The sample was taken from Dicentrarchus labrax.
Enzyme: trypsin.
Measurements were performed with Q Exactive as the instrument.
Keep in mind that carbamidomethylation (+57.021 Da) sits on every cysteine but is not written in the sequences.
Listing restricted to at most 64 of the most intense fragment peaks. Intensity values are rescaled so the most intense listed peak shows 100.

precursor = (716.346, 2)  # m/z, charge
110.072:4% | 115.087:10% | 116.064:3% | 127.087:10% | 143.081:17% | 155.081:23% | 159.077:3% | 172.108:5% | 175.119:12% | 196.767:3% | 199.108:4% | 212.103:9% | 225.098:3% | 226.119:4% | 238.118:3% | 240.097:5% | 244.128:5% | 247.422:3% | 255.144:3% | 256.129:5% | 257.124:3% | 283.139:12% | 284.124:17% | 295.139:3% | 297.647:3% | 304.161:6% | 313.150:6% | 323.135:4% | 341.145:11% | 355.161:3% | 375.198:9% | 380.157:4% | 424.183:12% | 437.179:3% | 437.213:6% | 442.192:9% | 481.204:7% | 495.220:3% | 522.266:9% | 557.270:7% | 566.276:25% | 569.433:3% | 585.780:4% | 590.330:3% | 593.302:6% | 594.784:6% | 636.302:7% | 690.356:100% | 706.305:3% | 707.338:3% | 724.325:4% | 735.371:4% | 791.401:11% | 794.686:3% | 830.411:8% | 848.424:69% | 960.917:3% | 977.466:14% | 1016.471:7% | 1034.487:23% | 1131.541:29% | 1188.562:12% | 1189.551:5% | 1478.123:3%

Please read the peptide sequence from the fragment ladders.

The 2+ precursor ion, m/z 716.346, has neutral mass 1430.677 Da.

y series, reading in from the C-terminus, initial value water plus a proton (19.018):
y1 175.119: +156.101 = R
y2 304.161: +129.042 = E
y3 375.198: +71.037 = A
y4 522.266: +147.068 = F
y5 593.302: +71.036 = A
y6 690.356: +97.054 = P
y7 791.401: +101.045 = T
y8 848.424: +57.023 = G
y9 977.466: +129.042 = E
y10 1034.487: +57.021 = G
y11 1131.541: +97.054 = P
y12 1188.562: +57.021 = G
Spacing between the final y ion and MH+: 243.12 = possibly D + K, or R + S (order not shown)

Starting from a proton (1.007), the b series reads from the N-terminus:
b2 143.081: +142.074 = a gap consistent with A + A
b3 244.128: +101.047 = T

Sequence with mass gaps: (142.074 Da)TGPGEGTPAFAER.

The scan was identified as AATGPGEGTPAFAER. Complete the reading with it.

142.074 Da is AA, whose residues add up to 142.074.
Calculated mass 1430.679 Da; observed 1430.677 Da.

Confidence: high, 99%
Assigned peaks:
mz,ion
115.087,a2
127.087,int GP-CO
143.081,b2
155.081,int GP
159.077,int TG
175.119,y1
199.108,int TP
212.103,int GPG
226.119,b3-H2O
238.118,int TGP-H2O
244.128,b3
256.129,int TGP
283.139,b4-H2O
284.124,int PGE
304.161,y2
313.150,int TGPG
341.145,int GPGE
375.198,y3
437.213,b6-H2O
442.192,int PGEGT
522.266,y4
557.270,y11-H2O++
566.276,y11++
585.780,y12-H2O++
593.302,y5
594.784,y12++
636.302,y13-H2O++
690.356,y6
707.338,parent-H2O++
724.325,b9-H2O
791.401,y7
830.411,y8-H2O
848.424,y8
977.466,y9
1016.471,y10-H2O
1034.487,y10
1131.541,y11
1188.562,y12